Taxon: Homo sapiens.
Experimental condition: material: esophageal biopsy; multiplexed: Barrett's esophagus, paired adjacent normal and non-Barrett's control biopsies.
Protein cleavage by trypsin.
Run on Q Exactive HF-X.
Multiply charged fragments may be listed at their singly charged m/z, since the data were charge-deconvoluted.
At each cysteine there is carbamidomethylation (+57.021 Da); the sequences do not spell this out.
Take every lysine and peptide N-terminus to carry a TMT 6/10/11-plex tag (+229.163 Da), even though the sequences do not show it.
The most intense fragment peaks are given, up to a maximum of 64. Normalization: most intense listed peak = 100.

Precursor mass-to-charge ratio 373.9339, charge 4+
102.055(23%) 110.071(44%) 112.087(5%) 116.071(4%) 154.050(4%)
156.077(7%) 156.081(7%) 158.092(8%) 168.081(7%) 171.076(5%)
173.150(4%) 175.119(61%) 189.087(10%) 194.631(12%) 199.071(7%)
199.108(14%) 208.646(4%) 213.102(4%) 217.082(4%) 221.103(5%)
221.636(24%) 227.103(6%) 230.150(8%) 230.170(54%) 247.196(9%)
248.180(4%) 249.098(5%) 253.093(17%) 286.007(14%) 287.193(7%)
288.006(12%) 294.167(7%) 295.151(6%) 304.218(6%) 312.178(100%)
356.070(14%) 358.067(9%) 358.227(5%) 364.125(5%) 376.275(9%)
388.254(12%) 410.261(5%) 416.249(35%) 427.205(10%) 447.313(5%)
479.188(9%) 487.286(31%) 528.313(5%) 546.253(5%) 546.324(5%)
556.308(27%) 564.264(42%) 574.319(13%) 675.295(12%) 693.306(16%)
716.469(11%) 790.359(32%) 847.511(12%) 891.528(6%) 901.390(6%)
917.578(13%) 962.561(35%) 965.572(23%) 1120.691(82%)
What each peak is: 175.119 y1 | 312.178 y2 | 427.205 y3 | 564.264 y4 | 693.306 y5 | 790.359 y6 | 416.249 b1 | 487.286 b2 | 574.319 b3 | 158.092 y1-NH3 | 294.167 y2-H2O | 295.151 y2-NH3 | 546.253 y4-H2O | 675.295 y5-H2O | 901.390 y7-H2O | 556.308 b3-H2O | 388.254 a1 | 546.324 a3 | 189.087 internal-SE-CO | 199.071 internal-SE-H2O | 199.108 internal-EP-CO | 217.082 internal-SE | 227.103 internal-EP | 253.093 internal-HD | 479.188 internal-PEHD | 102.055 imm. E | 110.071 imm. H | 112.087 imm. R-NH3 | 230.170 whole tag
Ranked matches:
1) WASEPEHDHR | 99%
PTMs: only the fixed ones
Elemental formula: C62[13C]4H94N19[15N]O20
Intensity explained: 61%
Cleavages seen: 9 of 9
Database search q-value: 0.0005
Species: Homo sapiens
Neutral mass: 1491.706 Da